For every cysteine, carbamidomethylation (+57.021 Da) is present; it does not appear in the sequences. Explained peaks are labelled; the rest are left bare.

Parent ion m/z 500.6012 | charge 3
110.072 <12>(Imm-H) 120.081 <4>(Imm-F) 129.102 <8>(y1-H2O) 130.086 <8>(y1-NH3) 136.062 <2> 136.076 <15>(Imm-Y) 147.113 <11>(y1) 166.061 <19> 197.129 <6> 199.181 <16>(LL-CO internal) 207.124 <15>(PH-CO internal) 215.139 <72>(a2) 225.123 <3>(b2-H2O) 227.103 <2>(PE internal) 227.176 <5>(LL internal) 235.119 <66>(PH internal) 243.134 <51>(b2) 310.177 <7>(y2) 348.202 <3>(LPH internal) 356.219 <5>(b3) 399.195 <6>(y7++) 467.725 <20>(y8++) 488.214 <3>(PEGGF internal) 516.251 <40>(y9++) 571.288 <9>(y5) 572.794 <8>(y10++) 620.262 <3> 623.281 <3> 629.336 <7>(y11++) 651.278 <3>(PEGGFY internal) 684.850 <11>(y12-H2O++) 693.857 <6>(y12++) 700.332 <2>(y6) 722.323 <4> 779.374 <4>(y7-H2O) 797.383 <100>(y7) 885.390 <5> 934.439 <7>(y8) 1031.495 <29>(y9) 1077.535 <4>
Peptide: LELLPHPEGGFYK [0.99]
Formula: C72H106N16O19 | Calculated mass: 1498.7820 Da | Share of listed intensity explained: 92% | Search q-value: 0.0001 | Neutral mass: 1498.782 Da | Stretches of unproven order: G9-F11

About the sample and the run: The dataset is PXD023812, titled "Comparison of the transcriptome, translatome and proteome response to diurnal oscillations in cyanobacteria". The sample under study is from Synechocystis sp. PCC 6803 substr. GT-I. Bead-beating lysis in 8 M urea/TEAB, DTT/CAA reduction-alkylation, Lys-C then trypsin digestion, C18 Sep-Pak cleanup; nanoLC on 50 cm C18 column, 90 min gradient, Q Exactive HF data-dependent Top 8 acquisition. Experimental condition: strain: PCC 6803 substrain GT-I; material: cells; medium: BG-11; setting: turbidostat photobioreactor, artificial day-night light regime, 7% CO2. Digested with trypsin. Spectra were recorded on Q Exactive HF using HCD fragmentation.